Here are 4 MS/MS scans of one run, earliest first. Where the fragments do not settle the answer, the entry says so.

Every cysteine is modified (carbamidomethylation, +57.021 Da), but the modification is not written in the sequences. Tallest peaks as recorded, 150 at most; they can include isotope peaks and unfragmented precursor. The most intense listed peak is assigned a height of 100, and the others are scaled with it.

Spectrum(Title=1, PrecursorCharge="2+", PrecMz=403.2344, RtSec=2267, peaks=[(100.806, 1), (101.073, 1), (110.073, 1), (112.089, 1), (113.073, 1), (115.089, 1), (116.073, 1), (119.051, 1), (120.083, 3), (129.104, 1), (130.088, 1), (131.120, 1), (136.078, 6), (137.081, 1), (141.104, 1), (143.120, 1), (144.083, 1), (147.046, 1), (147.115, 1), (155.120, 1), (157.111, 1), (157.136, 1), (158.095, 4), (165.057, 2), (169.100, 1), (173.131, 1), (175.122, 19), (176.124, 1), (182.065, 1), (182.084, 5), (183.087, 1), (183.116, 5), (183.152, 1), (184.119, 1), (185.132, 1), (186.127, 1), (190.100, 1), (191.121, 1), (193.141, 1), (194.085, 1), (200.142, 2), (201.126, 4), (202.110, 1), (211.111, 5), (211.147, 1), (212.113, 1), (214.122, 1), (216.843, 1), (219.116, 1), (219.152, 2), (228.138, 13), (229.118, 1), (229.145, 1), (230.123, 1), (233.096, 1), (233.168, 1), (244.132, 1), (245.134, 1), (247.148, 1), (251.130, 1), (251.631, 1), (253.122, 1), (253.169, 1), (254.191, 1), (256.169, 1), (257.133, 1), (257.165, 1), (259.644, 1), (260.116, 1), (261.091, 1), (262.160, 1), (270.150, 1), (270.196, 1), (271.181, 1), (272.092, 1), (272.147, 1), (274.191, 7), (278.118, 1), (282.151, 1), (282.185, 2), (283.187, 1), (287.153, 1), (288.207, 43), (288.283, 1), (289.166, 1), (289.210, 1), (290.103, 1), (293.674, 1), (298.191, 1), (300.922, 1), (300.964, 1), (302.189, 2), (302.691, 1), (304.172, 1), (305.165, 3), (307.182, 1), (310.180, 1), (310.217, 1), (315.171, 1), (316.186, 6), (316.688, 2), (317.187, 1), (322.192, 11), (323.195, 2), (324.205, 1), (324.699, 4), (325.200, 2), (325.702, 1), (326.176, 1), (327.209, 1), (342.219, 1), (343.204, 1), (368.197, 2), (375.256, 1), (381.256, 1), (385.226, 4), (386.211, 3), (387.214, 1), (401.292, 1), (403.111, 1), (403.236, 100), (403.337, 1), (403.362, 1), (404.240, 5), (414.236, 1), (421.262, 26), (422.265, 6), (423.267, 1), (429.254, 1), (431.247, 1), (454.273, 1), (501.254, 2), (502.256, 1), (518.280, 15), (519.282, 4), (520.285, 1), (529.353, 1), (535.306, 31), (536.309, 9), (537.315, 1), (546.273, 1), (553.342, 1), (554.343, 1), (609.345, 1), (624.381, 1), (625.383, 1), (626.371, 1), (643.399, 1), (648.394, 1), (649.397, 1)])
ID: KDPIVAY (50%)
What each peak is:
- 182.084: y1
- 253.122: y2
- 244.132: b2
- 454.273: b4
- 553.342: b5
- 624.381: b6
- 136.078: Imm-Y
- 137.081: Imm-Y 13C
- 183.087: y1 13C
- 245.134: b2 13C
- 554.343: b5 13C
- 625.383: b6 13C

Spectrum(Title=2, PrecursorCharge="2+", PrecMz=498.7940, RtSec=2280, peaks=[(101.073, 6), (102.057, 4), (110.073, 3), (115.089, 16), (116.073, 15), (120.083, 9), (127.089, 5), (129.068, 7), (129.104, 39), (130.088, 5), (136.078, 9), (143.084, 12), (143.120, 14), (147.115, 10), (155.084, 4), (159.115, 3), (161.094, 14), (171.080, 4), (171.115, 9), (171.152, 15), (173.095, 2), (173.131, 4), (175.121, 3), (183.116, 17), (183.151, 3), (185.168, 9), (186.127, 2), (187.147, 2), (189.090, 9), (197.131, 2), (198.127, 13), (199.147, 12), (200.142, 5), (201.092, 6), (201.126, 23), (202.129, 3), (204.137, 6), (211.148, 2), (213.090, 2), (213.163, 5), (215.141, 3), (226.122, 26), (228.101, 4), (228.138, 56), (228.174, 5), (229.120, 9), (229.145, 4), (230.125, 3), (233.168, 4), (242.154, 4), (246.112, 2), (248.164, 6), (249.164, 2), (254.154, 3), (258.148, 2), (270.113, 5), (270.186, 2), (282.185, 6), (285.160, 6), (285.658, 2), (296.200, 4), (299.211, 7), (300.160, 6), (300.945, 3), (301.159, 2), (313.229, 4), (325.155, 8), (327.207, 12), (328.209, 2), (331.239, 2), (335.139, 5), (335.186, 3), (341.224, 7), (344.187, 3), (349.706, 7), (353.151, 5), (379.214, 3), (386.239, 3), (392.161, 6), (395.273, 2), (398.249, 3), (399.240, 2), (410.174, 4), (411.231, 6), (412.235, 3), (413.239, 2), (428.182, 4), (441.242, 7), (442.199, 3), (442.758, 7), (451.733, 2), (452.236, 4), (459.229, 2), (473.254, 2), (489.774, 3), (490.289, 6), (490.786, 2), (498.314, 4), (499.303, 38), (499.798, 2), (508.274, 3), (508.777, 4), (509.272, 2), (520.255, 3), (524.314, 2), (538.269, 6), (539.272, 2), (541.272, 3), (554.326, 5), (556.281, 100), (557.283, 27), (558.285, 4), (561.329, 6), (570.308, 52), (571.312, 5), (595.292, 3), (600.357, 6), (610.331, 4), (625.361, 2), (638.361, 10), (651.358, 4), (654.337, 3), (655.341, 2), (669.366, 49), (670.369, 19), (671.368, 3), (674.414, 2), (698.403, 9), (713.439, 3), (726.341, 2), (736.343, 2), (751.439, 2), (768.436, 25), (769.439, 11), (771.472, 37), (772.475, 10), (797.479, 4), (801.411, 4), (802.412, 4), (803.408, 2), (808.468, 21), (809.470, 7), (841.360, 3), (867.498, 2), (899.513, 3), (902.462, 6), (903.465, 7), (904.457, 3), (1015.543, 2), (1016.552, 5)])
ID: PQPITELAK (40%)
What each peak is:
- 147.115: y1
- 331.239: y3
- 561.329: y5
- 674.414: y6
- 771.472: y7
- 386.239: y7^2
- 226.122: b2
- 129.104: y1-H2O
- 130.088: y1-NH3
- 200.142: y2-H2O
- 201.126: y2-NH3
- 313.229: y3-H2O
- 198.127: a2
- 101.073: Imm-Q
- 102.057: Imm-E
- 202.129: y2-NH3 13C
- 772.475: y7 13C

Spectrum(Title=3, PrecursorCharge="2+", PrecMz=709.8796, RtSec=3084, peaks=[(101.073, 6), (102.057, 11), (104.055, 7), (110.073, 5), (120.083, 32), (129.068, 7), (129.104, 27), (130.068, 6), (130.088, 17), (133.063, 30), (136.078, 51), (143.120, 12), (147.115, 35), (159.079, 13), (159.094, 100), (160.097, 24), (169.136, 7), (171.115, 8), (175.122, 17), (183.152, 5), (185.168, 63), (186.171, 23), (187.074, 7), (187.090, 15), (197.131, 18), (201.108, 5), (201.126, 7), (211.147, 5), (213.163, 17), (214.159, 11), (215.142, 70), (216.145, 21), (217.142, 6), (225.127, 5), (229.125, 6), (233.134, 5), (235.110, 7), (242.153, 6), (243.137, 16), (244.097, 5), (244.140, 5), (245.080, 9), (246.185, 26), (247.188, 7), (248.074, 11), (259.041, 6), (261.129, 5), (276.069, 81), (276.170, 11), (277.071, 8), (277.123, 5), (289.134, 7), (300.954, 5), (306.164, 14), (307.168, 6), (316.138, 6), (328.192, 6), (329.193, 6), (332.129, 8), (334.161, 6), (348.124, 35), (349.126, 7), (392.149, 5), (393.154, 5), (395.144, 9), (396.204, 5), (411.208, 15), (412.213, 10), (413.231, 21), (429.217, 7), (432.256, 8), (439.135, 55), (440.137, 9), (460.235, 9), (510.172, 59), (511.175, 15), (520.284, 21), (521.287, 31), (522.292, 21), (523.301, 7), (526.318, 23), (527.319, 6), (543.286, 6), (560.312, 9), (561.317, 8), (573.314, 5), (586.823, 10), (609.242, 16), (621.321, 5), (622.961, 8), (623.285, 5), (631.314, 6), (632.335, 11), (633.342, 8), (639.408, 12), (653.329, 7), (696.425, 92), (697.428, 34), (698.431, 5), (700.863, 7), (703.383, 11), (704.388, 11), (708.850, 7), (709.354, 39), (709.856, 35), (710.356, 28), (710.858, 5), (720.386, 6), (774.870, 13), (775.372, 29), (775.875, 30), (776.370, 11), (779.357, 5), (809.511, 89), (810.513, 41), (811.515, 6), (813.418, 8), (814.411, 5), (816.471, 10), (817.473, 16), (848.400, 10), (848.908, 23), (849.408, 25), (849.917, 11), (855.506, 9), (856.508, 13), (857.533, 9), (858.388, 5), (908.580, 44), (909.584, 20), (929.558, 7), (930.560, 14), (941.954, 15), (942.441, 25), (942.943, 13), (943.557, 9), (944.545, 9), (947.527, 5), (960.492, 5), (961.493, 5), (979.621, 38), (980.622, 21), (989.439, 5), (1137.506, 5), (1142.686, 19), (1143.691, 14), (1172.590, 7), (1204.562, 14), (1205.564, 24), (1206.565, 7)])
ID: DCYAVLGIIHTR selected as M+1 (99%)
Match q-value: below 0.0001
What each peak is:
- 175.122: y1
- 276.170: y2
- 413.231: y3
- 526.318: y4
- 639.408: y5
- 696.425: y6
- 809.511: y7
- 908.580: y8
- 979.621: y9
- 1142.686: y10
- 276.069: b2
- 439.135: b3
- 510.172: b4
- 609.242: b5
- 779.357: b7
- 396.204: y3-NH3
- 248.074: a2
- 700.863: prec-NH3^2
- 395.144: int(CYA)
- 110.073: Imm-H
- 136.078: Imm-Y
- 277.071: b2 13C
- 440.137: b3 13C
- 511.175: b4 13C
- 527.319: y4 13C
- 697.428: y6 13C
- 698.431: y6 13C2
- 810.513: y7 13C
- 811.515: y7 13C2
- 909.584: y8 13C
- 980.622: y9 13C
- 1143.691: y10 13C

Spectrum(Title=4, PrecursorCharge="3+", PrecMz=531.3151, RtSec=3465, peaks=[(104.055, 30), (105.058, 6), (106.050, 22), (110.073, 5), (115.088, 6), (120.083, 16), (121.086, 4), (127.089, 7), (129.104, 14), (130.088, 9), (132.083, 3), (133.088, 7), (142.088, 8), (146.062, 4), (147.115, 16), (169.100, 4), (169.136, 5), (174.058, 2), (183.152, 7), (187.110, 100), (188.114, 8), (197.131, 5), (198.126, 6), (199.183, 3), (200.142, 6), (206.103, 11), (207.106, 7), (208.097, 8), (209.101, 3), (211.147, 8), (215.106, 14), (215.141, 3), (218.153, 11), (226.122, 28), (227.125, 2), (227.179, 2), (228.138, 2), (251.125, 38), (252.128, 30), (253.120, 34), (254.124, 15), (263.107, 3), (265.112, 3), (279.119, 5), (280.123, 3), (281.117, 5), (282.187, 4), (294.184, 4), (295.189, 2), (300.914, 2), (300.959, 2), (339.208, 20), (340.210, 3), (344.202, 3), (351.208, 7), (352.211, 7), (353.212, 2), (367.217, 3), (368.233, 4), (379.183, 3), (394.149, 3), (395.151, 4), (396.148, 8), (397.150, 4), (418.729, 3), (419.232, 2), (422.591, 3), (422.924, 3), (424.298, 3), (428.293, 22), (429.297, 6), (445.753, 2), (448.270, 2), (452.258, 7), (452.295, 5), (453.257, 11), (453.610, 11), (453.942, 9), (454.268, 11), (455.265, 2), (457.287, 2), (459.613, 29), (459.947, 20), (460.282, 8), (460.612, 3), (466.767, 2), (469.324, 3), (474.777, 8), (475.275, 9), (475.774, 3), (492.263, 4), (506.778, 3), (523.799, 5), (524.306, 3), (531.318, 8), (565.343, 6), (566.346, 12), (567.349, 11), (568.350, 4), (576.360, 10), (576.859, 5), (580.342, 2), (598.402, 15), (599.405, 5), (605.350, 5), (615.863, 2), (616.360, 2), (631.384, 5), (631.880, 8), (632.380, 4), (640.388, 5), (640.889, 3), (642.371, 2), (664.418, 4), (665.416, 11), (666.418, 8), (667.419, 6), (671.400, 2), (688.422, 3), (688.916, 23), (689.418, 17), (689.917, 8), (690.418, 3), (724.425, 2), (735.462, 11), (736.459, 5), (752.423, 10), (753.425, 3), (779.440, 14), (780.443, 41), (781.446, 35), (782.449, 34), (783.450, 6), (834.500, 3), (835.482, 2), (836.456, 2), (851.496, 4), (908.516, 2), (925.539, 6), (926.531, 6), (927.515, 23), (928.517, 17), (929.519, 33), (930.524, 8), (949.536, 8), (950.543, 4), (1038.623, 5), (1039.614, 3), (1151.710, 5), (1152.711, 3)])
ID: LSEAKLPVFLLGM(+15.99)R selected as M+2 (50%)
What each peak is:
- 379.183: y3
- 492.263: y4
- 605.350: y5
- 752.423: y6
- 851.496: y7
- 474.777: y8^2
- 688.422: y6-CH4SO
- 104.055: Imm-M
- 120.083: Imm-F
- 105.058: Imm-M 13C
- 121.086: Imm-F 13C
- 475.275: y8^2 13C
- 475.774: y8^2 13C2
- 753.425: y6 13C

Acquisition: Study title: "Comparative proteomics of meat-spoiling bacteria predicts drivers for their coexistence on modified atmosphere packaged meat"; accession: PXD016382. Recorded for this sample: material: bacterial cells; medium: meat simulation medium; time: exponential growth phase. Protease for the digest: trypsin. Fragmentation by HCD; spectra measured on Q Exactive HF-X.